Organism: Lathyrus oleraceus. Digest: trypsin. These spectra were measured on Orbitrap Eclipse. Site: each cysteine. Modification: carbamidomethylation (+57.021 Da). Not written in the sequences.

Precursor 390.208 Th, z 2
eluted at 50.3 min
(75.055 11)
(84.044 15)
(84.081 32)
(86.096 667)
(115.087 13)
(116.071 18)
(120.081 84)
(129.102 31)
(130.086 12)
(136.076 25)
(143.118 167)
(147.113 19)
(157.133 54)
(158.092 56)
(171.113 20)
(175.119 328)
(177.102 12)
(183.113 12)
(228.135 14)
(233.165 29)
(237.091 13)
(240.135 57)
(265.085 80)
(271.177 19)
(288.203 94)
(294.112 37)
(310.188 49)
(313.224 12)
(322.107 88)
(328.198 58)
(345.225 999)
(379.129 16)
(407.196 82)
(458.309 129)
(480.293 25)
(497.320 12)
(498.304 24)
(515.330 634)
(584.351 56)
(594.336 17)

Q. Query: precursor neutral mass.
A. By the relation M = (m/z − 1.00728) × 2, M is 778.401 Da.

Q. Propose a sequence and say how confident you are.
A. M[+15.9949]SSLGLR [95%]

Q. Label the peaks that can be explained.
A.
y1 +R: 175.119
y2 +L: 288.203
y3 +G: 345.225
y4 +L: 458.309
b3 +M[+15.9949]SS: 322.107
y1-NH3: 158.092
y2-NH3: 271.177
y3-NH3: 328.198
a3: 294.112
internal-LG-CO: 143.118
internal-LG: 171.113
Imm-L/I: 86.096